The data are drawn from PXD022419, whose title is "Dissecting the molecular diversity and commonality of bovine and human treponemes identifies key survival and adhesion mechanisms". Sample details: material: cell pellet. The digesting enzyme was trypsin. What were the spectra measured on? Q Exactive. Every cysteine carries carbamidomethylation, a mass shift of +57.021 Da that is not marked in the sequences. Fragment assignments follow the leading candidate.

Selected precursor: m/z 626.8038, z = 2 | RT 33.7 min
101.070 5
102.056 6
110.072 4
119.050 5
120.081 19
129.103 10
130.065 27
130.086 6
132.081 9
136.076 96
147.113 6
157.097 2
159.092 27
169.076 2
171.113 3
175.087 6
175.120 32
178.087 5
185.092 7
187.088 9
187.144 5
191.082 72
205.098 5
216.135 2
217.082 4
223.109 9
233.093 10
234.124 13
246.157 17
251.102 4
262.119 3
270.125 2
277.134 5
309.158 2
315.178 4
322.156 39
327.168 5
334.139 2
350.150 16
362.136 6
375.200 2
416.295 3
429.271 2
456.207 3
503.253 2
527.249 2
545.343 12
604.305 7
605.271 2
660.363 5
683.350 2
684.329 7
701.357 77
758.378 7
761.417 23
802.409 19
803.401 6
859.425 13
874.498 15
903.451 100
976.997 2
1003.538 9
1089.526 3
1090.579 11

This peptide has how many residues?
Residue count: 10.

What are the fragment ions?
175.12 y1
246.16 y2
375.20 y3
503.25 y4
604.31 y5
701.36 y6
802.41 y7
903.45 y8
1089.53 y9
350.15 b2
683.35 y6-H2O
684.33 y6-NH3
322.16 a2
309.16 int(PTQ-H2O)
327.17 int(PTQ)
456.21 int(PTQE)
527.25 int(PTQEA)
101.07 imm Q
102.06 imm E
136.08 imm Y
159.09 imm W

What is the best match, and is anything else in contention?
* YWTTPTQEAR - 99%
Probable second peptide in the scan: YSELTDELKR [z=2] - b2 251.10, y3 416.30, y4 545.34, y5 660.36, y6 761.42, y7 874.50, y8 1003.54, y9 1090.58